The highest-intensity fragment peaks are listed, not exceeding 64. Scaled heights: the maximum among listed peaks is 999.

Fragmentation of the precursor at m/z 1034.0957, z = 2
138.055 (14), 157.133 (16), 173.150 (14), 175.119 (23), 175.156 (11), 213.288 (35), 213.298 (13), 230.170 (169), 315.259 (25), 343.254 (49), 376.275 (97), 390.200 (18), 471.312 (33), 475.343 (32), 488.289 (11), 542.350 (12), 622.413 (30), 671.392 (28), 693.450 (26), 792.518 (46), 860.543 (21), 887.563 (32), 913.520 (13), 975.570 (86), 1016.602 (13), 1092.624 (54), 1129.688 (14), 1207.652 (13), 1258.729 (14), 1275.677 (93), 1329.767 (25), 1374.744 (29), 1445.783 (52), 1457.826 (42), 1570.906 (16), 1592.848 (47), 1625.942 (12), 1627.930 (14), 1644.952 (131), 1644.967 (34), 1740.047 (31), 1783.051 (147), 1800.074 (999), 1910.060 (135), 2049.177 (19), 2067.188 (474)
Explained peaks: 376.275 is y1+ +K[TMT6plex] | 475.343 is y2+ +V | 622.413 is y3+ +F | 693.450 is y4+ +A | 792.518 is y5+ +V | 1092.624 is y9+ | 1207.652 is y10+ +D | 390.200 is b1+ +[TMT6plex]-C[Carbamidomethyl] | 860.543 is b3+ +LK[TMT6plex] | 975.570 is b4+ +D | 1275.677 is b8+ | 1374.744 is b9+ +V | 1445.783 is b10+ +A | 1592.848 is b11+ +F | 2067.188 is p+ | 230.170 is cleaved tag
Call: [TMT6plex]-C[Carbamidomethyl]LK[TMT6plex]DGAGDVAFVK[TMT6plex]
Match confidence: confident, 99%
Precursor error: -1.7 ppm
Explained intensity: 39%
Cleavages seen: 8 of 12

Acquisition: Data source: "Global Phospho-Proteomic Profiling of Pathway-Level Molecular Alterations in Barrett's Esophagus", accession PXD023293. Species sampled: Homo sapiens. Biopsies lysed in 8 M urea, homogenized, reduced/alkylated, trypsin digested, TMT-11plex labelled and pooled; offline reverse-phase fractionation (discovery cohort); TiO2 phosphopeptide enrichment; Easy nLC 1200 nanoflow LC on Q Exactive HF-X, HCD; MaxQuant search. Experimental condition: material: esophageal biopsy; multiplexed: Barrett's esophagus, paired adjacent normal and non-Barrett's control biopsies. The digesting enzyme was trypsin. What were the spectra measured on? Q Exactive HF-X. Where isotope peaks gave a fragment's charge, it was converted to its singly charged m/z.